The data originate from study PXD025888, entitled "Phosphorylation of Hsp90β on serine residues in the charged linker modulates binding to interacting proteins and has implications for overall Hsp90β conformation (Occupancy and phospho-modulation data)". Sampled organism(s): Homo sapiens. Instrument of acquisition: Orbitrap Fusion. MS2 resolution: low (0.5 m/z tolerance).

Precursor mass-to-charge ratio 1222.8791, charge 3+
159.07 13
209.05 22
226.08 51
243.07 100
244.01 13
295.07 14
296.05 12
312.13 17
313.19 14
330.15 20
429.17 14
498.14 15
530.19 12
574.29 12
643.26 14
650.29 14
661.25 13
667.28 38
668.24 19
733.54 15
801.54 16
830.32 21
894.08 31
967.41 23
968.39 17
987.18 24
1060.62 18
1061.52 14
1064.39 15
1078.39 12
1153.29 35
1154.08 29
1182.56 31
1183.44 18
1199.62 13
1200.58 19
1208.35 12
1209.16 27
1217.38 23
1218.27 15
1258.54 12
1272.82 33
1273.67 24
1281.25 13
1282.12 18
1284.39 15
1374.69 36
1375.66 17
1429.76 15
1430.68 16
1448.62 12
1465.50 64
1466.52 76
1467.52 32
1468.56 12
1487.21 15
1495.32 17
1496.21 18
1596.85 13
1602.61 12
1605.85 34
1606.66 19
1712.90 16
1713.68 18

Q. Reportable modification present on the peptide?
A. Yes, specifically a heavy SILAC label on K18.

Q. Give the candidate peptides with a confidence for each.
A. NQSQGYNQWQQGQFWGQK(+8)PWSQHYHQGYY
Assignment confidence: high

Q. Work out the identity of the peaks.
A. 530.19 [y4+] | 667.28 [y5+] | 830.32 [y6+] | 967.41 [y7+] | 1182.56 [y9+] | 1465.50 [y11+] | 733.54 [y11++] | 801.54 [y12++] | 894.08 [y14++] | 987.18 [y15++] | 1060.62 [y16++] | 1153.29 [y18++] | 1281.25 [y20++] | 1495.32 [y23++] | 1712.90 [y27++] | 243.07 [b2+] | 330.15 [b3+] | 1448.62 [y11-NH3+] | 226.08 [b2-NH3+] | 312.13 [b3-H2O+] | 498.14 [b5-NH3+] | 661.25 [b6-NH3+] | 650.29 [y5-NH3+ or a6+] | 1078.39 [y8-NH3+ or a9+] | 159.07 [W immonium] | 668.24 [y5+ isotope] | 968.39 [y7+ isotope] | 1183.44 [y9+ isotope]

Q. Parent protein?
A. Heterogeneous nuclear ribonucleoprotein U (HNRNPU, Q00839), residues 797 to 825.

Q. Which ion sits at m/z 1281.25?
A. The ion y20++ accounts for m/z 1281.25: the last 20 residues (QQGQFWGQKPWSQHYHQGYY), charge 2+.

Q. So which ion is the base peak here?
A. The peak at m/z 243.07 is b2+: the first 2 residues (NQ), charge 1+.